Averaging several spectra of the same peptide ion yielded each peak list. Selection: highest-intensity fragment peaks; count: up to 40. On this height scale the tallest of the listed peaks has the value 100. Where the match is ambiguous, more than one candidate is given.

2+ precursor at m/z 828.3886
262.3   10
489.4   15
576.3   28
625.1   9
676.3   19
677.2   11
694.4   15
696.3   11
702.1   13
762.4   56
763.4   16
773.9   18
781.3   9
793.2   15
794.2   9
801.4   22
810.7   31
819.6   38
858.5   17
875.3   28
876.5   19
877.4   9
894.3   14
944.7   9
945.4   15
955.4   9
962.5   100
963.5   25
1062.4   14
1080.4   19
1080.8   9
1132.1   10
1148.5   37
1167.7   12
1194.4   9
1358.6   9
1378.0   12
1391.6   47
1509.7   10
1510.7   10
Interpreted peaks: 262.3 is y2; 576.3 is y5; 762.4 is y6; 875.3 is y7; 962.5 is y8; 1148.5 is y9; 1391.6 is y11; 696.3 is y11(2+); 694.4 is b5; 781.3 is b6; 894.3 is b7; 1080.4 is b8; 1194.4 is b9; 1509.7 is b12; 945.4 is y8-17; 676.3 is b5-18; 1062.4 is b8-18; 819.6 is precursor-18(2+); 763.4 is y6 iso1; 963.5 is y8 iso1; 1510.7 is b12 iso1
Possible peptides: {"TYDQWSLWNTVDK": 0.99}
Molecular formula: C76H106N18O24 | Organism: Schizosaccharomyces pombe

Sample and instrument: The sample was obtained from Schizosaccharomyces pombe. Fragmentation: CID. Fragment m/z values are accurate only to about 0.5.